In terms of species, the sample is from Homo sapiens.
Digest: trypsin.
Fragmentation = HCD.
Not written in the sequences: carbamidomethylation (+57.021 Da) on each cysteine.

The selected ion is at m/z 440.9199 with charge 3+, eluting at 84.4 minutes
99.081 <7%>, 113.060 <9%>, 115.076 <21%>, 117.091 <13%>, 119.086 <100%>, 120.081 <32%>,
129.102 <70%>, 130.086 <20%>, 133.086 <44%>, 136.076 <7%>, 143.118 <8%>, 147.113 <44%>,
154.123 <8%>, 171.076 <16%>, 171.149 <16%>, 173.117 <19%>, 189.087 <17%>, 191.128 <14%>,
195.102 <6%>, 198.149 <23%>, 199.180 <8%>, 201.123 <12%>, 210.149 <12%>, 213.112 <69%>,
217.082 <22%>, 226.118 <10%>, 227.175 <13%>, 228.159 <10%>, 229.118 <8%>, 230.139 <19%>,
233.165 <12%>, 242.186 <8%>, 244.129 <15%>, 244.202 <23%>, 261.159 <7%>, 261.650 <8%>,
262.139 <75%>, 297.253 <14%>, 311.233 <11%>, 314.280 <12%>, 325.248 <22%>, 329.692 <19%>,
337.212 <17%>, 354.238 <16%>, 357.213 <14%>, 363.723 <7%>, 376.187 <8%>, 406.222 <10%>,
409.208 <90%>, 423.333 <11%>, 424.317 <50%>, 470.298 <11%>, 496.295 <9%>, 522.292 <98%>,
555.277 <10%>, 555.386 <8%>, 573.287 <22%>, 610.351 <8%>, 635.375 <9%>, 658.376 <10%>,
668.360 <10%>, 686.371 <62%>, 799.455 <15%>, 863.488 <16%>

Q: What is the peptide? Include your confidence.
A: TDLKDLIIFDK [very high]

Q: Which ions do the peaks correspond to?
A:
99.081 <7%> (?), 113.060 <9%> (?), 115.076 <21%> (?), 117.091 <13%> (?), 119.086 <100%> (?), 120.081 <32%> (Imm-F),
129.102 <70%> (y1-H2O), 130.086 <20%> (y1-NH3), 133.086 <44%> (?), 136.076 <7%> (?), 143.118 <8%> (?), 147.113 <44%> (y1),
154.123 <8%> (?), 171.076 <16%> (?), 171.149 <16%> (?), 173.117 <19%> (?), 189.087 <17%> (a2), 191.128 <14%> (?),
195.102 <6%> (?), 198.149 <23%> (?), 199.180 <8%> (int LI-CO), 201.123 <12%> (int DL-CO), 210.149 <12%> (?), 213.112 <69%> (?),
217.082 <22%> (b2), 226.118 <10%> (?), 227.175 <13%> (int LI), 228.159 <10%> (?), 229.118 <8%> (int DL), 230.139 <19%> (?),
233.165 <12%> (int IF-CO), 242.186 <8%> (int LK), 244.129 <15%> (y2-H2O), 244.202 <23%> (?), 261.159 <7%> (int IF), 261.650 <8%> (y4++),
262.139 <75%> (y2), 297.253 <14%> (?), 311.233 <11%> (?), 314.280 <12%> (?), 325.248 <22%> (?), 329.692 <19%> (?),
337.212 <17%> (?), 354.238 <16%> (?), 357.213 <14%> (int DLK), 363.723 <7%> (?), 376.187 <8%> (int IFD), 406.222 <10%> (?),
409.208 <90%> (y3), 423.333 <11%> (?), 424.317 <50%> (?), 470.298 <11%> (int LKDL), 496.295 <9%> (y8++), 522.292 <98%> (y4),
555.277 <10%> (b5-H2O), 555.386 <8%> (?), 573.287 <22%> (b5), 610.351 <8%> (y10++), 635.375 <9%> (y5), 658.376 <10%> (a6),
668.360 <10%> (b6-H2O), 686.371 <62%> (b6), 799.455 <15%> (b7), 863.488 <16%> (y7)

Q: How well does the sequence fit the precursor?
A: The theoretical m/z is 440.9185, which gives an error of +3.2 ppm.

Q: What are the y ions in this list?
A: y1, y2, y3, y4, y5, y7, y8 and y10.

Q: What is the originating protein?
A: Centrosomal protein of 70 kDa (CEP70, Q8NHQ1), residues 50 to 60.